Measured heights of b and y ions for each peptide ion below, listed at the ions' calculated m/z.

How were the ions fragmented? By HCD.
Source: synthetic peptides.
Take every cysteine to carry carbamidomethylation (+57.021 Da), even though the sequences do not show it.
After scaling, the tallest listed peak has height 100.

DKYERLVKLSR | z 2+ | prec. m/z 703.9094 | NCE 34
175.119 100 = y1
244.129 7 = b2
262.151 7 = y2
375.235 6 = y3
436.295 15 = y7²⁺
503.330 5 = y4
582.348 5 = y9²⁺
602.398 4 = y5
616.854 6 = b10²⁺
646.396 97 = y10²⁺
692.336 7 = b5
715.482 12 = y6
805.420 8 = b6

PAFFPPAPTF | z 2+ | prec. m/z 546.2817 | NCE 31
166.086 42 = y1
169.097 52 = b2
267.134 25 = y2
316.166 56 = b3
364.187 100 = y3
463.234 13 = b4
532.277 22 = y5
560.287 31 = b5
629.329 71 = y6
728.377 97 = b7

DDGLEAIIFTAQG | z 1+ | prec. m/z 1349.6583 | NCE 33
204.098 10 = y2
231.061 4 = b2
275.135 5 = y3
288.083 23 = b3
376.183 3 = y4
401.167 19 = b4
523.251 5 = y5
530.209 20 = b5
601.246 100 = b6
714.330 52 = b7
827.415 12 = b8